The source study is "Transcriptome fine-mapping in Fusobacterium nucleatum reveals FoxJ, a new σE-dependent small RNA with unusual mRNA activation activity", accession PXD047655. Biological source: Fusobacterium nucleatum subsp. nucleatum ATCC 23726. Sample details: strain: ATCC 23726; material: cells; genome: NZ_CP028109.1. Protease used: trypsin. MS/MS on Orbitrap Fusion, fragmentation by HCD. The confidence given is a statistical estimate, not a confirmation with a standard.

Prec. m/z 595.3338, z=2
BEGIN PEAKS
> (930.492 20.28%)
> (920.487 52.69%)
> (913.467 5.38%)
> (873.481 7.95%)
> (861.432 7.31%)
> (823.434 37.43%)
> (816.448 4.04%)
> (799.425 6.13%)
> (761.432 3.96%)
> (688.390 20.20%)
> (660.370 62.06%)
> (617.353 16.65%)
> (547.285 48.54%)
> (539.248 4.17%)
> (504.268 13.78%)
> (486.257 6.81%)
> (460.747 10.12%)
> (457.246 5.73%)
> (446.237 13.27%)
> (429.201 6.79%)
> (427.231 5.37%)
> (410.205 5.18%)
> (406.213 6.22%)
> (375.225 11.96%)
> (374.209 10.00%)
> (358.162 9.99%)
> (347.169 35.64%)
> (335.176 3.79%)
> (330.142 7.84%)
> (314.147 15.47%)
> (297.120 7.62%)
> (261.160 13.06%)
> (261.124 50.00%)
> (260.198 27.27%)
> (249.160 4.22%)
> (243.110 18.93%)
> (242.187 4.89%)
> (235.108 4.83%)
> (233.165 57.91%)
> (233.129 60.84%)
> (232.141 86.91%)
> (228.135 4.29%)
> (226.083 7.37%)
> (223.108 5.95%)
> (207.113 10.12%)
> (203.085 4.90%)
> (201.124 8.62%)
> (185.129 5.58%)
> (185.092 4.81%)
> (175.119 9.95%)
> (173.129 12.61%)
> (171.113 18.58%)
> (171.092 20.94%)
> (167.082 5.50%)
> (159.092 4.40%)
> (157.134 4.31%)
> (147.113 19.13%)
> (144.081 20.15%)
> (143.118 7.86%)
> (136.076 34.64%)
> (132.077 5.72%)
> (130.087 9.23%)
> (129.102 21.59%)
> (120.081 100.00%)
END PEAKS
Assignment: LGVPYITVN[Deamidated]GR, high, 99%
PTMs: deamidation on N9; Theoretical neutral mass: 1188.6503 Da; Share of listed intensity explained: 38%; Backbone bonds with an ion: 9 of 10; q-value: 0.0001; Organism: Fusobacterium nucleatum; Precursor neutral mass: 1188.653 Da; Stretches of unproven order: L1-G2
Matched peaks: immonium Y = 136.076 | a2 = 143.118 | b2 = 171.113 | y1 = 175.119 | y2 = 232.141 | a3 = 242.187 | y3-NH3 = 330.142 | y3 = 347.169 | int PYI = 374.209 | y4 = 446.237 | y8++ = 460.747 | y5 = 547.285 | y6 = 660.370 | y7 = 823.434 | y8 = 920.487